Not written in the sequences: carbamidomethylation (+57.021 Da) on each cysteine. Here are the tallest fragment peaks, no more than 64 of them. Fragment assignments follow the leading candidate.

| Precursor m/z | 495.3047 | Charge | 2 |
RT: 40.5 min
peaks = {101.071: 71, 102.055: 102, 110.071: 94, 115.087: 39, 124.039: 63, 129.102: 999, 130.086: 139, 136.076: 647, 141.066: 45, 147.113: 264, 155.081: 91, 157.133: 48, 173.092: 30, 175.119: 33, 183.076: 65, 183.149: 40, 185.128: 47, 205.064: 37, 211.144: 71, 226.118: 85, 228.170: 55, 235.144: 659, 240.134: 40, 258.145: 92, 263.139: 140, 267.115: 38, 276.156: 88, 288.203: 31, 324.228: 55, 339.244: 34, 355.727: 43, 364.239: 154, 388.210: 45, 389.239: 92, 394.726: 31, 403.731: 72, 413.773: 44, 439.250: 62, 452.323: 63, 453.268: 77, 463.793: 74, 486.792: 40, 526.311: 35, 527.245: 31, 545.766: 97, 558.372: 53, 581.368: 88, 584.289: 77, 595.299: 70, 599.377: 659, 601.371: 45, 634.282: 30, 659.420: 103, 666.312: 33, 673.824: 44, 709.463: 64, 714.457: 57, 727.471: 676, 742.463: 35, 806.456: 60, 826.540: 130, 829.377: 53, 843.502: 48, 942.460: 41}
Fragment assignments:
| m/z | ion |
|---|---|
| 102.055 | immonium E |
| 129.102 | y1-H2O |
| 130.086 | y1-NH3 |
| 136.076 | immonium Y |
| 147.113 | y1 |
| 183.149 | int PI-CO |
| 211.144 | int PI |
| 228.170 | int VK |
| 235.144 | a2 |
| 258.145 | y2-H2O |
| 263.139 | b2 |
| 276.156 | y2 |
| 324.228 | int PII |
| 355.727 | y6-NH3^2 |
| 364.239 | y6^2 |
| 389.239 | y3 |
| 413.773 | y7^2 |
| 452.323 | int KPII |
| 453.268 | int PIIE |
| 486.792 | precursor-NH3^2 |
| 581.368 | y5-H2O |
| 599.377 | y5 |
| 601.371 | b5 |
| 709.463 | y6-H2O |
| 714.457 | b6 |
| 727.471 | y6 |
| 826.540 | y7 |
| 843.502 | b7 |
Best match: YVKPIIEK (99%)
Modifications: none | Chemical formula: C48H80N10O12 | Theoretical neutral mass: 988.5957 Da | Explained intensity: 74% | Neutral mass: 988.595 Da

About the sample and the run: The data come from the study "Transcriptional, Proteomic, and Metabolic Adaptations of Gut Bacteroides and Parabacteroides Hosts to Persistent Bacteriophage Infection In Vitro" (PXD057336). The digesting enzyme was trypsin. Spectra from Orbitrap Exploris 480, fragmentation method HCD.